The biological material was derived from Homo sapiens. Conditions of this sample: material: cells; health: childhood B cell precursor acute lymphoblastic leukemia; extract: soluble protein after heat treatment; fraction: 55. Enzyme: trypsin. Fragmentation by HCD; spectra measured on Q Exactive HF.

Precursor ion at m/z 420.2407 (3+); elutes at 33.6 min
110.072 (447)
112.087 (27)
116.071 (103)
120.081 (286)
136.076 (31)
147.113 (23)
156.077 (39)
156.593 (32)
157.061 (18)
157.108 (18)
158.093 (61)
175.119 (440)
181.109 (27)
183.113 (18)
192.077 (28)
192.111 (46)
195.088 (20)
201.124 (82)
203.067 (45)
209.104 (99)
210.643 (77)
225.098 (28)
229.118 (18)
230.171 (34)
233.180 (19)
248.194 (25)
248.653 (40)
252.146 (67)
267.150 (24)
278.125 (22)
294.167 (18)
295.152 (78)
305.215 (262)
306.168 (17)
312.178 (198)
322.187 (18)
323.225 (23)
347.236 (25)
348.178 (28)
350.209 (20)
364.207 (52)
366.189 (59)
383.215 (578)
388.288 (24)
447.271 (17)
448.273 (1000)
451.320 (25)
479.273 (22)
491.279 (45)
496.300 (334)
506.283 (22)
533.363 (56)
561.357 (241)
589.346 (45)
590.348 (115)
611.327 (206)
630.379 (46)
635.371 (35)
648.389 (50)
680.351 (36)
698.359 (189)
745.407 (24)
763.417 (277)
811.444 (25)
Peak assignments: [(175.119, "y1"), (312.178, "y2"), (156.593, "y2^2"), (383.215, "y3"), (192.111, "y3^2"), (496.300, "y4"), (248.653, "y4^2"), (611.327, "y5"), (306.168, "y5^2"), (698.359, "y6"), (811.444, "y7"), (448.273, "b1"), (561.357, "b2"), (648.389, "b3"), (763.417, "b4"), (157.108, "y1-H2O"), (158.093, "y1-NH3"), (294.167, "y2-H2O"), (295.152, "y2-NH3"), (366.189, "y3-NH3"), (479.273, "y4-NH3"), (680.351, "y6-H2O"), (630.379, "b3-H2O"), (745.407, "b4-H2O"), (533.363, "a2"), (181.109, "AH-CO internal"), (183.113, "LS-H2O internal"), (201.124, "LS internal"), (203.067, "SD internal"), (209.104, "AH internal"), (229.118, "DI internal"), (322.187, "IAH internal"), (110.072, "imm(H)"), (112.087, "imm(R-NH3)"), (305.215, "cleaved tag")]
Possible sequences:
#1 [TMTpro]-E[Methyl]LSDIAHR - very likely, 90%
Molecular formula: C48[13C]7H92N14[15N]2O17; Monoisotopic mass: 1257.7002 Da; Precursor mass error: +0.1 ppm; Intensity explained: 80%; Bonds covered: 7 of 7